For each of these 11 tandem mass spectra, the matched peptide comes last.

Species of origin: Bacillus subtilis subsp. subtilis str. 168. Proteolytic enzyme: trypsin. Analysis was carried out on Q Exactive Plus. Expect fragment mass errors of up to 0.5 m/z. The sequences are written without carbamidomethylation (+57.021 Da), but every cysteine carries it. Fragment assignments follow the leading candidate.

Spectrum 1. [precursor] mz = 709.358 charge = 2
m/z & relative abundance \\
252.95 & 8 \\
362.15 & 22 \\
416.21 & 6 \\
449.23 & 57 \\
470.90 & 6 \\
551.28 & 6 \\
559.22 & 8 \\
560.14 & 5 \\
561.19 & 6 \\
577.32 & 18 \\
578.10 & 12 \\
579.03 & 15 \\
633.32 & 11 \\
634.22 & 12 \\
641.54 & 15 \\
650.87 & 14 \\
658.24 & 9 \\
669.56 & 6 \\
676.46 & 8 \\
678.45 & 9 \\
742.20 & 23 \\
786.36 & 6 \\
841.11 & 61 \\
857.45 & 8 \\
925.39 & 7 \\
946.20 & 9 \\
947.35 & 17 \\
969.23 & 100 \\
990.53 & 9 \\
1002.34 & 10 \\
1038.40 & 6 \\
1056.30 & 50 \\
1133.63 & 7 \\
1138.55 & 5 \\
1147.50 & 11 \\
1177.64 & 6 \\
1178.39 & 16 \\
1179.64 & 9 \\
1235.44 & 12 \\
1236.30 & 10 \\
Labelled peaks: b7 (969.23), b6 (841.11), y4 (449.23), b8 (1056.30), b5 (742.20), y3 (362.15), y5 (577.32), b4 (579.03), y8 (1002.34), y6-H2O (658.24), b2 (252.95), y5-H2O (559.22), a4 (551.28), b3 (416.21), b4-H2O (561.19), b8-H2O (1038.40)
Peptide: (+26.02)-LLYYYVQSPM(+15.99)V
Confidence: probable, 90%
Other contenders: none found
Share of listed intensity explained: 64%

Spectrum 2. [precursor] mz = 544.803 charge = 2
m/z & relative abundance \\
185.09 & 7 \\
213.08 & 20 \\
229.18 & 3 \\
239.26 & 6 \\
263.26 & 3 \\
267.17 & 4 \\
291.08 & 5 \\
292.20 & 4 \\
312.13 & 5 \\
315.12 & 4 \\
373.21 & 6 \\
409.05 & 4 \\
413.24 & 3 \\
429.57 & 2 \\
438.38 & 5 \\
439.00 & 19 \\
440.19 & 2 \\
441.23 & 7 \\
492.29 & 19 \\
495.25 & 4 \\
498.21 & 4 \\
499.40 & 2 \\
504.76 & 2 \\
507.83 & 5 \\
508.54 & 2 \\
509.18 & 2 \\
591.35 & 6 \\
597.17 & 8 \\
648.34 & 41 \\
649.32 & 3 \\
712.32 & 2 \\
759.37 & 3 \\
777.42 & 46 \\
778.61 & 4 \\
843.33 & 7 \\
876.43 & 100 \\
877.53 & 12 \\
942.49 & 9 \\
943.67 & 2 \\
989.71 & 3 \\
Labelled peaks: y8 (876.43), y7 (777.42), y6 (648.34), b2 (213.08), y8++ (439.00), y4 (492.29), y8 isotope (877.53), b9 (942.49), b6 (597.17), b4 (441.23), a2 (185.09), b8 (843.33), y5 (591.35), b3 (312.13), y9++ (495.25), y7 isotope (778.61), b5 (498.21), y6 isotope (649.32), a4 (413.24), y2-NH3 (229.18), y7-H2O (759.37), b9 isotope (943.67), b7 (712.32)
Peptide: VLVEGVN(+0.98)MVK
Confidence: secure, 98%
Other contenders: none found
Share of listed intensity explained: 85%

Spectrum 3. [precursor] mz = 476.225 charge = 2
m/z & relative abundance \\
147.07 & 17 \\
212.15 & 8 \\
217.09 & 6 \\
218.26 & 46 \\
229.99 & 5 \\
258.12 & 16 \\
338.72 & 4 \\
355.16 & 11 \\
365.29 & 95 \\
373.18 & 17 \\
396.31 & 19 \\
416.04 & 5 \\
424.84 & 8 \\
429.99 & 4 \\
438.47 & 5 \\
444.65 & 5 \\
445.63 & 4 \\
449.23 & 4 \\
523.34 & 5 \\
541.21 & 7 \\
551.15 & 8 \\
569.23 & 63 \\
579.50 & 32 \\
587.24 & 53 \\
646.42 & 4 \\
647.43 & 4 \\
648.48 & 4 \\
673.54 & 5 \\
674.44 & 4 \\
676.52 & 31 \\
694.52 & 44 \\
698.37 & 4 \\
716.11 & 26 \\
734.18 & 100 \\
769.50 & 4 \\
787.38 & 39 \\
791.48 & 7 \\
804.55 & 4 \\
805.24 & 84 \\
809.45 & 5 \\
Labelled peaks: b7 (734.18), y3 (365.29), b8 (805.24), b6-H2O (569.23), b6 (587.24), y2 (218.26), y6 (694.52), b8-H2O (787.38), y5 (579.50), b7-H2O (716.11), y7-H2O++ (396.31), b4 (373.18), y1 (147.07), b3 (258.12), b4-H2O (355.16), y8-H2O++ (424.84), y7-H2O (791.48), y7 (809.45), a3 (229.99)
Peptide: (+27.99)-GGDDTLFAK
Confidence: probable, 85%
Other contenders: none found
Share of listed intensity explained: 84%

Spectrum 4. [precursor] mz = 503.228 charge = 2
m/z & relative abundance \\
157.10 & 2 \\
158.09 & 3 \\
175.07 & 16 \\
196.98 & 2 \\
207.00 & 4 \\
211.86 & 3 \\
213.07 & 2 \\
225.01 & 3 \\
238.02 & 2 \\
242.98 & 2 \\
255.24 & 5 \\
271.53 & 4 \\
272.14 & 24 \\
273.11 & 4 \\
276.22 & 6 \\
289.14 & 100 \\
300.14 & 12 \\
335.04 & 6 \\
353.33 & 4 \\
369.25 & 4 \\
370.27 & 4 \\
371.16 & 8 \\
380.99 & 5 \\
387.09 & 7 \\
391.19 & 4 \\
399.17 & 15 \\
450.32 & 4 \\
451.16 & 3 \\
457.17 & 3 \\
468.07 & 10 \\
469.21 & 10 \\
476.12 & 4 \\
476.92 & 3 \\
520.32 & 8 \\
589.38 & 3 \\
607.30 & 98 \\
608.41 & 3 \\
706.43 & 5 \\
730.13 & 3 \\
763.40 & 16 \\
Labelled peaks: y5 (607.30), a3 (272.14), y1 (175.07), y7 (763.40), b4 (399.17), b3 (300.14), b5-NH3 (469.21), a4 (371.16), y4 (520.32), y2 (276.22), y6 (706.43), y3 (391.19), y1-NH3 (158.09), y5-H2O (589.38), y5 isotope (608.41), b2-H2O (225.01), b2 (242.98), y1-H2O (157.10)
Peptide: (+42.01)-EAGVSEDTR
Confidence: probable, 85%
Other contenders: none found
Share of listed intensity explained: 56%

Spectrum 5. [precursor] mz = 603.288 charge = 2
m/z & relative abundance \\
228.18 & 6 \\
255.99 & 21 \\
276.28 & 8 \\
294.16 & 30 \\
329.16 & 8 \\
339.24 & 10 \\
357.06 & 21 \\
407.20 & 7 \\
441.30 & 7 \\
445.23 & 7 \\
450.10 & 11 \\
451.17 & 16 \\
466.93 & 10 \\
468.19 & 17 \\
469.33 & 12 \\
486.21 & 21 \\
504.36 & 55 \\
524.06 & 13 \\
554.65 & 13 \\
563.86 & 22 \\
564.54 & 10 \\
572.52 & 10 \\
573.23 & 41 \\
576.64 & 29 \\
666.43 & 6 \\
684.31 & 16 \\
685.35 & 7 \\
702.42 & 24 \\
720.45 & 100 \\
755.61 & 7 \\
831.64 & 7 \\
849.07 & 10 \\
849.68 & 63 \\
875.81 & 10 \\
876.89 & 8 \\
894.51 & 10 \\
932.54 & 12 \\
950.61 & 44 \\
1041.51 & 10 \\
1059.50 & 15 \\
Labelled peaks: y6 (720.45), y7 (849.68), y4 (504.36), y8 (950.61), y2 (294.16), b6 or y6-H2O (702.42), b4 (486.21), b3 (357.06), b2 (255.99), b4-H2O (468.19), b6-H2O (684.31), b9 (1059.50), y8-H2O (932.54), y8-H2O++ (466.93), b8-H2O (894.51), b3-H2O (339.24), b9-H2O (1041.51), y2-H2O (276.28), a3 (329.16), y7-H2O (831.64), y3 (407.20), a2 (228.18)
Peptide: (+26.02)-DNTEESPIFK
Confidence: probable, 85%
Other contenders: none found
Share of listed intensity explained: 68%

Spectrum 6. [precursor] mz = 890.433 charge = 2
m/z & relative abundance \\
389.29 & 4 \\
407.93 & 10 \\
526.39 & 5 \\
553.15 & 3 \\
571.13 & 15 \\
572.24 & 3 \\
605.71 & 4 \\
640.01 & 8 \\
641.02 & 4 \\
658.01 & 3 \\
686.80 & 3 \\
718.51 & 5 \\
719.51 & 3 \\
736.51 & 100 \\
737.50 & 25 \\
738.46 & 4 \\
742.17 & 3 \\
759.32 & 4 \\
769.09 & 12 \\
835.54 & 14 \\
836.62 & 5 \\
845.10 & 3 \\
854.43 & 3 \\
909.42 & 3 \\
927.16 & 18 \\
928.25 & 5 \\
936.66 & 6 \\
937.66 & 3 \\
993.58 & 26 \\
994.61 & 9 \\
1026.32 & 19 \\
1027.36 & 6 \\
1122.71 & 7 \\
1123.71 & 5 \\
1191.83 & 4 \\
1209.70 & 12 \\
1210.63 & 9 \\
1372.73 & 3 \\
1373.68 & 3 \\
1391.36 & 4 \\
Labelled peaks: y6 (736.51), y9 (993.58), y6 isotope (737.50), b9-H2O (1026.32), b4 (571.13), y7 (835.54), y11 (1209.70), y9 isotope (994.61), y11 isotope (1210.63), y10 (1122.71), y8 (936.66), b9-H2O isotope (1027.36), y4 (526.39), y7 isotope (836.62), y6-H2O (718.51), y10 isotope (1123.71), y11-H2O (1191.83), a6 (759.32), y3 (389.29), y12 (1372.73), b4 isotope (572.24), y8 isotope (937.66), b4-H2O (553.15)
Peptide: (+27.99)-SEYYSEGTVPLHTLR
Confidence: probable, 85%
Other contenders: none found
Share of listed intensity explained: 76%

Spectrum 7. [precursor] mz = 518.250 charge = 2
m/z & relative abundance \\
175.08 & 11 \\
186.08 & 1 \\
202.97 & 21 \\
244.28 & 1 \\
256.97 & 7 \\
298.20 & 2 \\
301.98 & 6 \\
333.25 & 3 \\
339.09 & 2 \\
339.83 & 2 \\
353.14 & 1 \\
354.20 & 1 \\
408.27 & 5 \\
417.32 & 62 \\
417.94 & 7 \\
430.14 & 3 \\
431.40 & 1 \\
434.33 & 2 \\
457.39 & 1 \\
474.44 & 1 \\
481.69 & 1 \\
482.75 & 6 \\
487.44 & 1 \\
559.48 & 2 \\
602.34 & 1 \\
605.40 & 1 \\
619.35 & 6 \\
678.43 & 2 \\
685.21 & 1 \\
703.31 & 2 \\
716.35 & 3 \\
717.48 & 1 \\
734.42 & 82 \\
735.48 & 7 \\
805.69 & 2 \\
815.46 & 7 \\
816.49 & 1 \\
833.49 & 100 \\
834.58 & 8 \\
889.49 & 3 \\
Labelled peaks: y7 (833.49), y6 (734.42), b4 or y7++ (417.32), b2 (202.97), a2 (175.08), y7 isotope (834.58), y6 isotope (735.48), y7-H2O (815.46), y8++ (482.75), y5 (619.35), y7-H2O++ (408.27), b8 (889.49), y2 (333.25), y6-H2O (716.35), y3 (434.33)
Peptide: AMVN(+0.98)GQTWK
Confidence: probable, 95%
Other contenders: none found
Share of listed intensity explained: 86%

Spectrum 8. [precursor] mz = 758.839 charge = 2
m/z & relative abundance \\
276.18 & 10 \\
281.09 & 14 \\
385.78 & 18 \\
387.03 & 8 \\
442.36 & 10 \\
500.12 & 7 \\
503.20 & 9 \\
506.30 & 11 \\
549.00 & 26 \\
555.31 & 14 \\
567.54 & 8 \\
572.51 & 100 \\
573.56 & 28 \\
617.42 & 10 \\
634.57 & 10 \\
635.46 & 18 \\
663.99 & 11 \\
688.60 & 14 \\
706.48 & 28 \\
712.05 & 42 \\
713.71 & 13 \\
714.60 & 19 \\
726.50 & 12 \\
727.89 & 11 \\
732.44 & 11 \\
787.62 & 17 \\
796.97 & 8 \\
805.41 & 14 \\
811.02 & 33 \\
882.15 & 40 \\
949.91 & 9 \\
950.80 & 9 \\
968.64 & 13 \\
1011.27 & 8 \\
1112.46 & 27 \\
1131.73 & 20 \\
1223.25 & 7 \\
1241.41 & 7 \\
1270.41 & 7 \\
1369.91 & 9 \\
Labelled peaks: b5 (712.05), b7 (882.15), b6 (811.02), y6 (706.48), b9 (1112.46), b4 (549.00), y9 (1131.73), y5 (635.46), y7 (805.41), y8 (968.64), y4 (506.30), y5-H2O (617.42), y2 (276.18), b8 (1011.27), b10 (1241.41)
Peptide: (+27.99)-EEVYYVAETEEK
Confidence: probable, 90%
Other contenders: none found
Share of listed intensity explained: 44%

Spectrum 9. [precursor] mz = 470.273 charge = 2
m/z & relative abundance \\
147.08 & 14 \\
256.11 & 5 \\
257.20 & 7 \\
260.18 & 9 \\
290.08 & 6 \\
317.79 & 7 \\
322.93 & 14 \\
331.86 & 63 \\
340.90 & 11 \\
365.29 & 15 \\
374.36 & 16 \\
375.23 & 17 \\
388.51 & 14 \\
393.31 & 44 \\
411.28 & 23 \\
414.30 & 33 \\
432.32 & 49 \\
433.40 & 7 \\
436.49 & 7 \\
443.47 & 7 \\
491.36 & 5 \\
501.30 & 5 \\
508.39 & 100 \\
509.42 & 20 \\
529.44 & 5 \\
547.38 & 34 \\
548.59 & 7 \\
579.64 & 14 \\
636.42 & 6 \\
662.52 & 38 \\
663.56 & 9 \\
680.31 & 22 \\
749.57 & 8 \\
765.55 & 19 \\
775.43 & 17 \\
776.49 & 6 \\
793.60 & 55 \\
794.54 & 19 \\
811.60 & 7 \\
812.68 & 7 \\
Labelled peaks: b4 (508.39), b7 (793.60), y4 (432.32), b3 (393.31), b6-H2O (662.52), y5 (547.38), b6 (680.31), b4 isotope (509.42), y7-H2O or a7 (765.55), b7 isotope (794.54), b3-H2O (375.23), b7-H2O (775.43), a3 (365.29), y1 (147.08), b6++ (340.90), y2 (260.18), b6-H2O isotope (663.56), y4 isotope (433.40), b4-NH3 (491.36), y5-H2O (529.44), b2 (256.11)
Peptide: RVHN(+0.98)ATIK
Confidence: secure, 99%
Other contenders: none found
Share of listed intensity explained: 67%

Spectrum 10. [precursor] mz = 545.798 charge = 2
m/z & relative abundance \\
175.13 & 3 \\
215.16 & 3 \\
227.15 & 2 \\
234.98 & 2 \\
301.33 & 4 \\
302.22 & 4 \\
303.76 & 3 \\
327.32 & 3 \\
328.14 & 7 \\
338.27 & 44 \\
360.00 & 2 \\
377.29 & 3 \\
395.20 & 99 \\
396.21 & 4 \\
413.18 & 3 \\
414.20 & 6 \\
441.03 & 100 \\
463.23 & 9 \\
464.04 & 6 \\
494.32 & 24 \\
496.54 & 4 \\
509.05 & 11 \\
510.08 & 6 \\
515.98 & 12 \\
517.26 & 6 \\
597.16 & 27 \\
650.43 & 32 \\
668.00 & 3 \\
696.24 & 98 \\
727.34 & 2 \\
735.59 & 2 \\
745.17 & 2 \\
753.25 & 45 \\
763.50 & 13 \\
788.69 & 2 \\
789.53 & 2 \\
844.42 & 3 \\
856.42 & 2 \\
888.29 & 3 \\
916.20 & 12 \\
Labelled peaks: b4 (441.03), y3 (395.20), b7 (696.24), b8 (753.25), y2 (338.27), y6 (650.43), b6 (597.16), y4 (494.32), y7 (763.50), b9 (916.20), b3 (328.14), y3 isotope (396.21), y1 (175.13), a4 (413.18), y3-H2O (377.29)
Peptide: (+27.99)-GLELVGVGYR
Confidence: probable, 90%
Other contenders: none found
Share of listed intensity explained: 84%

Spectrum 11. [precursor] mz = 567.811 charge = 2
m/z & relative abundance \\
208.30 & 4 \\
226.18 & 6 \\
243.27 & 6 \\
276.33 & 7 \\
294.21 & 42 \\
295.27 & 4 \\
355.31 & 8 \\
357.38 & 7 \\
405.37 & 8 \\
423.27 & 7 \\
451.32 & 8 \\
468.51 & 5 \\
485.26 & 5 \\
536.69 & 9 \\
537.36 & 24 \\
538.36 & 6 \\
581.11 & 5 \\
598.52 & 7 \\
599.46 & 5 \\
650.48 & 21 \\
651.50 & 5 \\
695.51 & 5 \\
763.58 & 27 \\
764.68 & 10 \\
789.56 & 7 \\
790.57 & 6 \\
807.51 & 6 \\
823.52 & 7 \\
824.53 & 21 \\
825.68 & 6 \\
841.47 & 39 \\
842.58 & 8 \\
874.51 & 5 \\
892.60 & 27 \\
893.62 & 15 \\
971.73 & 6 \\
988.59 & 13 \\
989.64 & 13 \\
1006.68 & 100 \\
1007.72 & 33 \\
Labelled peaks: y8 (1006.68), y2 (294.21), b7 (841.47), y8 isotope (1007.72), y6 (763.58), y7 (892.60), y4 (537.36), y5 (650.48), b7-NH3 (824.53), y7 isotope (893.62), y8-NH3 (989.64), b8 (988.59), y6 isotope (764.68), b7 isotope (842.58), b3-NH3 (355.31), y3-H2O (405.37), y3 (423.27), b7-H2O (823.52), y2-H2O (276.33), b5 (598.52), b2-NH3 (226.18), b7-NH3 isotope (825.68), b2 (243.27), y4 isotope (538.36), b8-NH3 (971.73), y5 isotope (651.50), b6-NH3 (695.51), y7-H2O (874.51), b4 (485.26)
Peptide: KNQ(+0.98)LINEFK
Confidence: secure, 98%
Other contenders: none found
Share of listed intensity explained: 88%